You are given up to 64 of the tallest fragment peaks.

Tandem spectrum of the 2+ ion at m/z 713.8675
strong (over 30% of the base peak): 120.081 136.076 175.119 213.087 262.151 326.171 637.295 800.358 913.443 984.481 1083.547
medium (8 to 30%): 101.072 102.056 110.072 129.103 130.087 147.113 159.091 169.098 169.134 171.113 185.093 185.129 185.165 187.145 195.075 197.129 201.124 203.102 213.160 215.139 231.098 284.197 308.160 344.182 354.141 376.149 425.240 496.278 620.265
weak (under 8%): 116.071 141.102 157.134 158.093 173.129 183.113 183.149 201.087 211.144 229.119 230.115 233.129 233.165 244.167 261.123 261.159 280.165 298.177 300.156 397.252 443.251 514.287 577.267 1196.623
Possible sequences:
1) ETLVALYPYDSR: near certain
Modified residues: none; Precursor mass error: +4.5 ppm; Intensity explained: 73%; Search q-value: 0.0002; Protein: Tyrosine protein-kinase src-1 (src-1, G5EE56); Protein positions: 74-85
Peak labels:
- y1+, 175.119
- y2+, 262.151
- y5+, 637.295
- y6+, 800.358
- y7+, 913.443
- y8+, 984.481
- y9+, 1083.547
- y10+, 1196.623
- b2+, 231.098
- b3+, 344.182
- b4+, 443.251
- b5+, 514.287
- y1-NH3+, 158.093
- y5-NH3+, 620.265
- b2-H2O+, 213.087
- b3-H2O+, 326.171
- b4-H2O+, 425.240
- b5-H2O+, 496.278
- a1+, 102.056
- a2+, 203.102
- internal-AL-CO, 157.134
- internal-VA, 171.113
- internal-AL, 185.129
- internal-LV-CO, 185.165
- internal-TL-CO, 187.145
- internal-TL-H2O, 197.129
- internal-LV, 213.160
- internal-TL, 215.139
- internal-YP-CO, 233.129
- internal-YP, 261.123
- internal-LVA, 284.197
- internal-PYD, 376.149
- immonium Y, 136.076

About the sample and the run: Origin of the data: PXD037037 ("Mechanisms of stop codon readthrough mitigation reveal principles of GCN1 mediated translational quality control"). The study's record names Caenorhabditis elegans and Homo sapiens. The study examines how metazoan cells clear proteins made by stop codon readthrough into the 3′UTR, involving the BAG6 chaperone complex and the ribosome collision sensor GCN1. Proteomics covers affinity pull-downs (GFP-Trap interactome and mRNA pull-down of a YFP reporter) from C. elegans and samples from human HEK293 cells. For digestion, trypsin was used. Mass spectrometer: Q Exactive HF. Fragmentation method: HCD.